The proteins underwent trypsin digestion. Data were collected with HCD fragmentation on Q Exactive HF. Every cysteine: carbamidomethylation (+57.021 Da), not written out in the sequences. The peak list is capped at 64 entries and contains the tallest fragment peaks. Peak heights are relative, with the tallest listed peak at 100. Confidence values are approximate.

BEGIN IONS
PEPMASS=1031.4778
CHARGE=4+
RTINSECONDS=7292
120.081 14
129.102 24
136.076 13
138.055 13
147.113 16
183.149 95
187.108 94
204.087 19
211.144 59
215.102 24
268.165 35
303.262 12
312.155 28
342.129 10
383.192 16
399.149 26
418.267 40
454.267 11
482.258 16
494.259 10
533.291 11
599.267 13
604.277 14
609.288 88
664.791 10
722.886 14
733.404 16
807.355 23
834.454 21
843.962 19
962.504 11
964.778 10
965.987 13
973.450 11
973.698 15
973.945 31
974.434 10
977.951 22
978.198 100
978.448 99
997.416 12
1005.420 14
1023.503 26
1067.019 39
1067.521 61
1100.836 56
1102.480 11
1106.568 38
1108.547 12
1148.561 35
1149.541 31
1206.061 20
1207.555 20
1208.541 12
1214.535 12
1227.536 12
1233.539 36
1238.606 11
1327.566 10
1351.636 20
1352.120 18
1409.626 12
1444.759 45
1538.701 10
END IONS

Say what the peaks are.
y1 +K: 147.113
y4 +GTI: 418.267
y5 +D: 533.291
y7 +SL: 733.404
y8 +T: 834.454
y9 +Q: 962.504
y11 +GS: 1106.568
y14 +PLQ: 1444.759
y14(2+): 722.886
y16(2+) +NK: 843.962
y18(2+) +ED: 965.987
y19(2+) +D: 1023.503
y20(2+) +S: 1067.019
y21(2+) +Y: 1148.561
y22(2+) +D: 1206.061
y25(2+) +GSF: 1351.636
y30(3+): 1100.836
y33(3+) +PED: 1214.535
y34(3+) +G: 1233.539
y36(4+) +PL: 977.951
b2 +DV: 215.102
b3 +P: 312.155
b5 +LG: 482.258
y1-H2O: 129.102
a2: 187.108
a5: 454.267
int PLG: 268.165
int PED: 342.129
int GPED: 399.149
int PLGPE: 494.259
int PKEED: 599.267
int PLGPED: 609.288
imm(F): 120.081
imm(Y): 136.076
y20(2+) M+1: 1067.521

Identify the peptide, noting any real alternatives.
1. DVPLGPEDPKEEDGSFDYSDEDNKPLQGSQTSLDGTIK, probability 99%